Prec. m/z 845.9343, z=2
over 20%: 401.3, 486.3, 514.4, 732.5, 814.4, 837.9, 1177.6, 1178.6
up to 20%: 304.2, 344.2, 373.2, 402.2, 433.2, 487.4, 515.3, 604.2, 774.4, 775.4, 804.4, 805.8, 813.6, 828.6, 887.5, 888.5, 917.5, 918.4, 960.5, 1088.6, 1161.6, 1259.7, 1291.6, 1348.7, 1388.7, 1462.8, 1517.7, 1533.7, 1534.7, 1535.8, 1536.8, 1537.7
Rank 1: (+229.16)-NGIPYLNQEEER (high, 99%)
Monoisotopic mass: 1689.8525 Da; Precursor error: +0.9 ppm; Bond coverage: 7 of 11; Residues the ladder does not order: P4-Y5, N7-E9, E11-R12
Annotation:
| m/z | ion |
|---|---|
| 304.2 | y2 |
| 433.2 | y3 |
| 804.4 | y6 |
| 917.5 | y7 |
| 1177.6 | y9 |
| 344.2 | b1 |
| 401.3 | b2 |
| 514.4 | b3 |
| 774.4 | b5 |
| 887.5 | b6 |
| 373.2 | a2 |
| 486.3 | a3 |
| 837.9 | prec-NH3++ |
| 402.2 | b2 13C |
| 515.3 | b3 13C |

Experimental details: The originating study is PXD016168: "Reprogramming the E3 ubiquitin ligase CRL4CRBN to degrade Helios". Source organism: Homo sapiens. Recorded for this sample: run type: fraction series; strain: Jurkat; material: cells; health: T-cell acute lymphoblastic leukemia cell line; time: 4 hours; tmt channels: vehicle (DMSO) x3, ALV1 1 µM, ALV2 1 µM; fraction: 7. The sample was digested using trypsin. How were the spectra acquired? On Orbitrap Fusion Lumos, using CID. Fragment m/z values are accurate only to about 0.5.